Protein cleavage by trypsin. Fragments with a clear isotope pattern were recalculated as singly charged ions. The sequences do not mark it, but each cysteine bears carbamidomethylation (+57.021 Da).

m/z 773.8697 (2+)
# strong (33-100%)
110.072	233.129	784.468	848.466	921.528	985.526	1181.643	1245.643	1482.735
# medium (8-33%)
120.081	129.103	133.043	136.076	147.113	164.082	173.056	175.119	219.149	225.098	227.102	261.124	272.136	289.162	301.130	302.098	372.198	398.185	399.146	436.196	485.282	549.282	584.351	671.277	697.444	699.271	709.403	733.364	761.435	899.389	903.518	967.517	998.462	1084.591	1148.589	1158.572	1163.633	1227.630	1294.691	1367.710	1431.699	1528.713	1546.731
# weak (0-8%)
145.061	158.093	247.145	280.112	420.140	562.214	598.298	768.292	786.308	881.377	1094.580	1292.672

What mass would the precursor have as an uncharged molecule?
Computed: 1545.725 Da. Method: (m/z − 1.00728) × 2.

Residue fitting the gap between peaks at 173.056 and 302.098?
Gap: 129.042 | Match: glutamate (E) | Residue mass: 129.043

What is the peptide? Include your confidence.
N[+0.9840]GEPYHSLVIM[+15.9949]NR - confident, 99%

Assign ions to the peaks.
784.47 y7-CH4SO
921.53 y8-CH4SO
110.07 Imm-H
985.53 y8
848.47 y7
1181.64 y10-CH4SO
1245.64 y10
233.13 internal PY-CO
1084.59 y9-CH4SO
1546.73 precursor
967.52 y8-H2O
175.12 y1
761.44 y6
584.35 y5-CH4SO
302.10 b3
136.08 Imm-Y
485.28 y4-CH4SO
398.19 internal PYH
1148.59 y9
549.28 y4
699.27 b6
261.12 internal PY
225.10 internal HS
173.06 b2
372.20 y3-CH4SO
272.14 y2-NH3
227.10 internal EP
289.16 y2
1367.71 y12-CH4SO
998.46 b9
301.13 internal YH
1227.63 y10-H2O
1431.70 y12
671.28 a6
436.20 y3
899.39 b8
786.31 b7
768.29 b7-H2O
598.30 internal PYHSL
145.06 a2
881.38 b8-H2O
158.09 y1-NH3
562.21 b5

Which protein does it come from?
mRNA-decapping enzyme 1A isoform X1 (LOC118269459, A0A9R0D502, Spodoptera frugiperda), residues 55 to 67 (other genes whose proteins hold it: 1).

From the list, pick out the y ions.
y1, y2, y3, y4, y6, y7, y8, y9, y10 and y12.